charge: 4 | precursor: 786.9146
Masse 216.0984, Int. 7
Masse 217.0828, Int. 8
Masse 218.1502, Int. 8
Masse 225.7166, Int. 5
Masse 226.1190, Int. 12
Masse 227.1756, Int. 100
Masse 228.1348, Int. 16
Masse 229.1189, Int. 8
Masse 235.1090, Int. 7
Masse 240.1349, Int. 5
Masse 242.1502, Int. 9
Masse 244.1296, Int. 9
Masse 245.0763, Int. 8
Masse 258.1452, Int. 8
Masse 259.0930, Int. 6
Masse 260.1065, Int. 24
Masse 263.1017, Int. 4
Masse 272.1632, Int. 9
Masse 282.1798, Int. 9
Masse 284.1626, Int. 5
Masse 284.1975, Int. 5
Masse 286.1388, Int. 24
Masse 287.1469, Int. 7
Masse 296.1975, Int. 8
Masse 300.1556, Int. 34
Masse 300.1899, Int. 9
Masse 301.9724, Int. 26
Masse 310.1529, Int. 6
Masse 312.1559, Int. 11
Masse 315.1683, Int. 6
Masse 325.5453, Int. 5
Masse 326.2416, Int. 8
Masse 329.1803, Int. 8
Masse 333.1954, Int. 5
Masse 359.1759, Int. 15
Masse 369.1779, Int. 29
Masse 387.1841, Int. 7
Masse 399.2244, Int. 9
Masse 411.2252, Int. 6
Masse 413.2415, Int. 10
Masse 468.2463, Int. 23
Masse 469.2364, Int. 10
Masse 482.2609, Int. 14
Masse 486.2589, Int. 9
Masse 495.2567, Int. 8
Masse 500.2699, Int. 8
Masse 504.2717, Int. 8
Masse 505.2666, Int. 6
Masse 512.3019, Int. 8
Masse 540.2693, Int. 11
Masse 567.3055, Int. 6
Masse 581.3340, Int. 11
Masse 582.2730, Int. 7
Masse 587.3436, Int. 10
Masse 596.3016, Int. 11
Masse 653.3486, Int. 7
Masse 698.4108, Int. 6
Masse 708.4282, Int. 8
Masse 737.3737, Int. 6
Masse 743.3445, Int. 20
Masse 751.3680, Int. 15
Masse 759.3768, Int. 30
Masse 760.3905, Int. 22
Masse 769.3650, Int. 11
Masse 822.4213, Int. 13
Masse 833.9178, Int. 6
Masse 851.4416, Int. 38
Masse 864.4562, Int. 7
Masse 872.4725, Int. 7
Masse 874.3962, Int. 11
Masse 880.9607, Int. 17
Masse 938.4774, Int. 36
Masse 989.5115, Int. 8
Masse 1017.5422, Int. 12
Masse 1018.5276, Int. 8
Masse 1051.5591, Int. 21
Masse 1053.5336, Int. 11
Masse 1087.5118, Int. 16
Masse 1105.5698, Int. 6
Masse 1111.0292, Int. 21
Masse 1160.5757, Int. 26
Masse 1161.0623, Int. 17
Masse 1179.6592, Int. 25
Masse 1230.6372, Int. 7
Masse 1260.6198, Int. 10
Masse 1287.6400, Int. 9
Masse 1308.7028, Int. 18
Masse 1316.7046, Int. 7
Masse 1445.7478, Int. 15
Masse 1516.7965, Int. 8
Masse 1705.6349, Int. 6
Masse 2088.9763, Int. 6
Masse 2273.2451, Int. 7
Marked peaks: 227.1756 = b2 | 851.4416 = y7 | 938.4774 = y8 | 300.1556 = int(IGE) | 1160.5757 = y20^2 | 1179.6592 = y10 | 286.1388 = int(GEV) | 1111.0292 = y19^2 | 1051.5591 = y9 | 1308.7028 = y11 | 880.9607 = y15^2 | 1445.7478 = y12 | 581.3340 = y10-H2O^2 | 1053.5336 = y18^2 | 540.2693 = y4 | 413.2415 = int(LIGE) | 1260.6198 = y22^2 | 282.1798 = int(VTV-H2O) | 399.2244 = int(IGEV) | 300.1899 = int(VTV) | 708.4282 = b7-H2O | 1516.7965 = y13 | 653.3486 = y5 | 737.3737 = y6-NH3 | 2088.9763 = y18-NH3 | 284.1975 = int(LIG)
Candidates:
- ILIGEVTVVDESEPFAHEKLSPTLAMYR, 99%
Modified residues: none; Mass error: +2.5 ppm; Bonds covered: 15 of 27; Measured neutral mass: 3143.629 Da

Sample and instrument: Sample conditions: organism: microbial community (aerobic granular sludge); extract: cation exchange resin layer extraction, protein. The digesting enzyme was trypsin. Which instrument? Q Exactive HF.